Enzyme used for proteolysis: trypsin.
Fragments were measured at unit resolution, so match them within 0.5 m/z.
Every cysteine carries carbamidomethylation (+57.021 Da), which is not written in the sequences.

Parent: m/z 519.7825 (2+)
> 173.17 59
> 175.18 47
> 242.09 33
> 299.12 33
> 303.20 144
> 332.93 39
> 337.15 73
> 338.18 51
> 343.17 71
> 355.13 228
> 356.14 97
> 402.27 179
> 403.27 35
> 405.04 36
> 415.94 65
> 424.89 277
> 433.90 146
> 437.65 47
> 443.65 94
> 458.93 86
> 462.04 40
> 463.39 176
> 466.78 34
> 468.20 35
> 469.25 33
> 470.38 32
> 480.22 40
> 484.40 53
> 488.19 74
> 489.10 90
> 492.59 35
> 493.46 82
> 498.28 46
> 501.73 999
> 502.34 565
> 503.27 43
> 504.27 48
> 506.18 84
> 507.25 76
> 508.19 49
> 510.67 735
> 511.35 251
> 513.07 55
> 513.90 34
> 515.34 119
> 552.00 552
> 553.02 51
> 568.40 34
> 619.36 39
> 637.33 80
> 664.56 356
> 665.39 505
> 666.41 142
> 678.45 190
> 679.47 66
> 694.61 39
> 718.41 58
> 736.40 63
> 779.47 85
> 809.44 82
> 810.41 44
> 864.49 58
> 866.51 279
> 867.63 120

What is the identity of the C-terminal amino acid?
Arginine, i.e. R.

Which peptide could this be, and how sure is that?
ATSTYLVQR, 0.99

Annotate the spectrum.
175.18 y1; 303.20 y2; 402.27 y3; 515.34 y4; 678.45 y5; 779.47 y6; 866.51 y7; 433.90 y7++; 173.17 b2; 637.33 b6; 736.40 b7; 864.49 b8; 498.28 y4-NH3; 424.89 y7-H2O++; 242.09 b3-H2O; 343.17 b4-H2O; 506.18 b5-H2O; 619.36 b6-H2O; 718.41 b7-H2O; 510.67 prec-H2O++; 403.27 y3 isotope; 679.47 y5 isotope; 867.63 y7 isotope

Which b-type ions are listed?
b2, b6, b7 and b8.